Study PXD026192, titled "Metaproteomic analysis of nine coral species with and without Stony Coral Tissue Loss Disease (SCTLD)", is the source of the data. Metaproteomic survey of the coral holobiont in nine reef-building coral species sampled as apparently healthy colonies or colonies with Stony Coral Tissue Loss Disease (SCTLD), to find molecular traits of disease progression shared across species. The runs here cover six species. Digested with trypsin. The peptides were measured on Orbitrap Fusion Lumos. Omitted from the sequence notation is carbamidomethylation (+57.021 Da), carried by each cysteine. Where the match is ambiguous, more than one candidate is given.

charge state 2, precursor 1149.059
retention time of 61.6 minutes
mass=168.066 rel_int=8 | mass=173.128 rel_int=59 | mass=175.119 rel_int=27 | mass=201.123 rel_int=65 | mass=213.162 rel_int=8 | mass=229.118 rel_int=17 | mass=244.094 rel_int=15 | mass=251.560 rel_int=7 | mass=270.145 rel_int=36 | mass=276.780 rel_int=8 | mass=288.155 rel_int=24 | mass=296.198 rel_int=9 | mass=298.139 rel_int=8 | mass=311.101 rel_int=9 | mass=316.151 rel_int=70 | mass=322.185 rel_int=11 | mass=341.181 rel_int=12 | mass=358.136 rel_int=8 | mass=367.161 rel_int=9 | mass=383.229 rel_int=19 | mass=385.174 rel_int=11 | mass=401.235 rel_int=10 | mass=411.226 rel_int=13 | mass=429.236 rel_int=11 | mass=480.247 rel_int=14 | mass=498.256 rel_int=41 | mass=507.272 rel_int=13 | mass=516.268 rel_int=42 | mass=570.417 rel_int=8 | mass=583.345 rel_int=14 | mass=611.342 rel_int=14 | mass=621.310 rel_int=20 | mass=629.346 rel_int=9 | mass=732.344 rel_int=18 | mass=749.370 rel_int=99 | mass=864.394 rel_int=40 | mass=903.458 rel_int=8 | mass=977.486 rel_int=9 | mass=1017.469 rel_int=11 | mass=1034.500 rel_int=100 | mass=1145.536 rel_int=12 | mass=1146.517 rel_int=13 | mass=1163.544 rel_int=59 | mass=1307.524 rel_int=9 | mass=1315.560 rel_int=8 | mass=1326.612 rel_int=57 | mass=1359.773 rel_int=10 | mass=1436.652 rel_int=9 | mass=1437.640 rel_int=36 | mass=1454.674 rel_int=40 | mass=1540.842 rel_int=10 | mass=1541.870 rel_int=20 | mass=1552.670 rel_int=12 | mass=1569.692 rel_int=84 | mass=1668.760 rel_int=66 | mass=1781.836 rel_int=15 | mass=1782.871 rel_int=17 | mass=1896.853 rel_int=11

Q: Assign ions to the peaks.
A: 175.12 is y_1 +R, 322.19 is y_2 +F, 507.27 is y_4 +GQ, 621.31 is y_5 +N, 749.37 is y_6 +Q, 864.39 is y_7 +N[Deamidated], 977.49 is y_8 +L, 1034.50 is y_9 +G, 1163.54 is y_10 +E, 1326.61 is y_11 +Y, 1454.67 is y_12 +Q, 1569.69 is y_13 +D, 1668.76 is y_14 +V, 1781.84 is y_15 +I, 1896.85 is y_16 +D, 201.12 is b_2 +SL, 288.16 is b_3 +S, 401.24 is b_4 +L, 516.27 is b_5 +D, 629.35 is b_6 +I, 732.34 is y_6-NH3, 1017.47 is y_9-NH3, 1145.54 is y_10-H2O, 1146.52 is y_10-NH3, 1436.65 is y_12-H2O, 1437.64 is y_12-NH3, 1552.67 is y_13-NH3, 270.15 is b_3-H2O, 383.23 is b_4-H2O, 498.26 is b_5-H2O, 611.34 is b_6-H2O, 173.13 is a_2, 213.16 is int. IV, 229.12 is int. LD, 244.09 is int. DQ, 298.14 is int. SLD-H2O, 316.15 is int. SLD, 358.14 is int. N[Deamidated]QN, 429.24 is int. LSLD

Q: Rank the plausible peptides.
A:
  SLSLDIVDQYEGLN[Deamidated]QNGQFR (prob. 0.99)

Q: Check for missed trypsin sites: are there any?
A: It has none.

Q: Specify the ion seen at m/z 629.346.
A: The peak at m/z 629.346 is the ion b_6, which here means the first 6 residues (SLSLDI), charge 1+.